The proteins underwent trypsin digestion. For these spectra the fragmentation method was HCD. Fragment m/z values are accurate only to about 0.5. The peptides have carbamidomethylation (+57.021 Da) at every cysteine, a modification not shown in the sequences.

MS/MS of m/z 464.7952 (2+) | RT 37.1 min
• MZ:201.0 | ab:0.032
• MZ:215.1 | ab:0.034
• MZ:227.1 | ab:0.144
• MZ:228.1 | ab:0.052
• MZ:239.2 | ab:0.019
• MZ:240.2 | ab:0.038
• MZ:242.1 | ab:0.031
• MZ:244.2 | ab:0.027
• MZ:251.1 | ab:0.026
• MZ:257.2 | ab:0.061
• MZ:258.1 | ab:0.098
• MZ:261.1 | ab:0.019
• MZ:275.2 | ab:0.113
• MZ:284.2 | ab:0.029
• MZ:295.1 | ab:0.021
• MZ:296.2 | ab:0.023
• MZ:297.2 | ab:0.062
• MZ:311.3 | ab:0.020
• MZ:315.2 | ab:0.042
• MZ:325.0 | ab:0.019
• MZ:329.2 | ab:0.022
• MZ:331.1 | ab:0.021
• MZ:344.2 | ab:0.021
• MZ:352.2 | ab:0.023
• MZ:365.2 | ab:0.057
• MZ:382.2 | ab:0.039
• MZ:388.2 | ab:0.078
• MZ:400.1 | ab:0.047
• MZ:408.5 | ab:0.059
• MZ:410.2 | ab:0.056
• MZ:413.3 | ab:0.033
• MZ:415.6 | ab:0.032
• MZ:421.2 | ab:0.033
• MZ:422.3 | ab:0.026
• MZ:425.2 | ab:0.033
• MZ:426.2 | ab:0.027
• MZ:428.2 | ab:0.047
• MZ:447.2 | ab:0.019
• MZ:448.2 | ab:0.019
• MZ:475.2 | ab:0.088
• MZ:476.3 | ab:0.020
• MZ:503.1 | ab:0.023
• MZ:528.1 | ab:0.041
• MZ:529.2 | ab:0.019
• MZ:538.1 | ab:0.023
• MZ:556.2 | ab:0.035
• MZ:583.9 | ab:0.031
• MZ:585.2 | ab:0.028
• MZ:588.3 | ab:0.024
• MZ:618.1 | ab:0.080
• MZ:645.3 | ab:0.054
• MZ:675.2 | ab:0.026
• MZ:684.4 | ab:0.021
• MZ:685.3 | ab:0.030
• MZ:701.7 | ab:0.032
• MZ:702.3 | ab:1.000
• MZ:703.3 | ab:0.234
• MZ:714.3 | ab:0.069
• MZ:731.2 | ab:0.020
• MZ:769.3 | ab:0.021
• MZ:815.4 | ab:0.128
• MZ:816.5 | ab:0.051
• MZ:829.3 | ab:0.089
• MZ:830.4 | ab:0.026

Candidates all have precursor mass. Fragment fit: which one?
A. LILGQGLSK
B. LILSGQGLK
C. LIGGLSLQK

Answer: C, LIGGLSLQK.

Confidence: 0.99
Identified fragments:
- 275.2: y_2
- 388.2: y_3
- 475.2: y_4
- 588.3: y_5
- 645.3: y_6
- 702.3: y_7
- 815.4: y_8
- 227.1: b_2
- 284.2: b_3
- 258.1: y_2-NH3
- 684.4: y_7-H2O
- 685.3: y_7-NH3
- 476.3: y_4 isotope
- 703.3: y_7 isotope
- 816.5: y_8 isotope